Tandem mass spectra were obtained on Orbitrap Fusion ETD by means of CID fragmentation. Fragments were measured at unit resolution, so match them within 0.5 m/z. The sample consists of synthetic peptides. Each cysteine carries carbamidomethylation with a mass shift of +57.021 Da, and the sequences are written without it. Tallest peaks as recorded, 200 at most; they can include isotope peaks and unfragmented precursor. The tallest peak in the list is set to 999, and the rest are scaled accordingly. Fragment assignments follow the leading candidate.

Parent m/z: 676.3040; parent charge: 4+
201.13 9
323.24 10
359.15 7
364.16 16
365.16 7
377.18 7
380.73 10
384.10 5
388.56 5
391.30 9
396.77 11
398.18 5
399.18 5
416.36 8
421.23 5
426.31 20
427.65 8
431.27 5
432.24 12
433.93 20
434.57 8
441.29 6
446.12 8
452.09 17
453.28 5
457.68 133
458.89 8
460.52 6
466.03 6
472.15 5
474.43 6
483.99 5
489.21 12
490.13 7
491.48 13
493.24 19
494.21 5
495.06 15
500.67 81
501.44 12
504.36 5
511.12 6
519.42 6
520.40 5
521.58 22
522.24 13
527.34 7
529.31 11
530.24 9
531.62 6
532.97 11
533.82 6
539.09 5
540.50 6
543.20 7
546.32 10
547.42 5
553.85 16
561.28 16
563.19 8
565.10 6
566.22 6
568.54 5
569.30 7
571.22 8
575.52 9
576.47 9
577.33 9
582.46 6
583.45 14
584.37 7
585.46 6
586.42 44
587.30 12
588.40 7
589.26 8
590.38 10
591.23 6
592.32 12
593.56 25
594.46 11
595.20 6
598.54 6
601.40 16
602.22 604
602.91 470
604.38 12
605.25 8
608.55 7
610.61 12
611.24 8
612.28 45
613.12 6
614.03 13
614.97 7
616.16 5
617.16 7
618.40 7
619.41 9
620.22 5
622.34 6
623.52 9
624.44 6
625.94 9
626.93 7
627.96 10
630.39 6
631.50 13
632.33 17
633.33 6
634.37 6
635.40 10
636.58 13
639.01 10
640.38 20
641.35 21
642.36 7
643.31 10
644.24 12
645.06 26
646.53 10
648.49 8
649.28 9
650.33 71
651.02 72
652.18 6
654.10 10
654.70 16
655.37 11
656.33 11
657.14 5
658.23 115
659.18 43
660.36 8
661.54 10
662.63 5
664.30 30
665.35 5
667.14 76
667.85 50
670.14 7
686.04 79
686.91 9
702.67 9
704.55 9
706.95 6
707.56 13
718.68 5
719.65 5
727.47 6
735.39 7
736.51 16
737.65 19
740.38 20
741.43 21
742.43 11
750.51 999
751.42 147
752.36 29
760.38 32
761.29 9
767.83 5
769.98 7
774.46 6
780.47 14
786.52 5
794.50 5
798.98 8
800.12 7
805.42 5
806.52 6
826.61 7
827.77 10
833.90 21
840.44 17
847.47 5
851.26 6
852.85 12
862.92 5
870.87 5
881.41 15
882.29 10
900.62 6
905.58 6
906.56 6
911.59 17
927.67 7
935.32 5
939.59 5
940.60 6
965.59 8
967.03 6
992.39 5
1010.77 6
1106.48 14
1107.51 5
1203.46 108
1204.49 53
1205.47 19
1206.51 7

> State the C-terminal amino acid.
Lysine, i.e. K.

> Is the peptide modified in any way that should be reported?
No modifications to list.

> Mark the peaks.
y10 = 1203.46; y10²⁺ = 602.22; y11²⁺ = 667.14; b7 = 760.38; b11²⁺ = 586.42; b12²⁺ = 650.33; b13²⁺ = 686.04; b14²⁺ = 750.51; b14³⁺ = 500.67; b22³⁺ = 833.90; b12-H2O²⁺ = 641.35; b14-H2O²⁺ = 741.43; b9²⁺ or b13³⁺ = 457.68; b7 13C = 761.29; y10 13C = 1204.49

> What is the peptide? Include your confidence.
HLATHAEPGQEQAEPPQECVECGK, probability 0.99